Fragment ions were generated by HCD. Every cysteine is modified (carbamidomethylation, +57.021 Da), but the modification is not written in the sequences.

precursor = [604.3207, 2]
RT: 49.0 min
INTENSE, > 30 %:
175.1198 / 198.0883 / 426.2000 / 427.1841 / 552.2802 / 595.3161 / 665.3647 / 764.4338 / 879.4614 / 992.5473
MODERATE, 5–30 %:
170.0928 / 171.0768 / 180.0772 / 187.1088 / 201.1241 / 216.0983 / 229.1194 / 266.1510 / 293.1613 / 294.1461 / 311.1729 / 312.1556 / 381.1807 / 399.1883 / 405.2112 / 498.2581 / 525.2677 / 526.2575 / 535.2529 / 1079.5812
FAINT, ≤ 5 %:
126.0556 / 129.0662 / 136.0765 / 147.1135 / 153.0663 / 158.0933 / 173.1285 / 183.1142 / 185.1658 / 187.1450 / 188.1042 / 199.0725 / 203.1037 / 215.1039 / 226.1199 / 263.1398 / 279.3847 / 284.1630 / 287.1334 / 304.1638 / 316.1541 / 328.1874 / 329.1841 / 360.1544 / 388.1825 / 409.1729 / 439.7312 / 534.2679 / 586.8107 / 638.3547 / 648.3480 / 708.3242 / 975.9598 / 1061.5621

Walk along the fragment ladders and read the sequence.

The precursor appears at m/z 604.3207 with charge 2+; its neutral mass is 1206.627 Da.

y series read C-terminus first; origin at water plus a proton (19.018):
y1 175.1198: +156.1020 = R
y2 304.1638: +129.0440 = E
y3 405.2112: +101.0474 = T
y4 552.2802: +147.0690 = F
y5 665.3647: +113.0845 = L/I
y6 764.4338: +99.0691 = V
y7 879.4614: +115.0276 = D
y8 992.5473: +113.0859 = L/I
y9 1079.5812: +87.0339 = S
Spacing between the final y ion and MH+: 128.05 = Q

b-ion series, N-terminus onward, starting at 1.007 (a proton):
b2 216.0983: +215.0910 = a gap consistent with N + T, or Q + S
b3 329.1841: +113.0858 = L/I

The matched sequence, QSLDVIFTER, has a theoretical mass of 1206.624 Da. Note that the steps do not separate L from I.

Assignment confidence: almost certain, 99%
Ions assigned: [(158.0933, "y1-NH3"), (173.1285, "int. SL-CO"), (175.1198, "y1"), (183.1142, "int. SL-H2O"), (187.1088, "int. DV-CO"), (188.1042, "a2"), (198.0883, "b2-H2O"), (199.0725, "b2-NH3"), (201.1241, "int. SL"), (215.1039, "int. DV"), (216.0983, "b2"), (229.1194, "int. LD"), (287.1334, "y2-NH3"), (304.1638, "y2"), (311.1729, "b3-H2O"), (312.1556, "b3-NH3"), (316.1541, "int. SLD"), (328.1874, "int. LDV"), (329.1841, "b3"), (388.1825, "y3-NH3"), (405.2112, "y3"), (426.2000, "b4-H2O"), (427.1841, "b4-NH3"), (525.2677, "b5-H2O"), (526.2575, "b5-NH3"), (534.2679, "y4-H2O"), (535.2529, "y4-NH3"), (552.2802, "y4"), (595.3161, "prec-H2O²⁺"), (638.3547, "b6-H2O"), (665.3647, "y5"), (764.4338, "y6"), (879.4614, "y7"), (992.5473, "y8"), (1061.5621, "y9-H2O"), (1079.5812, "y9")]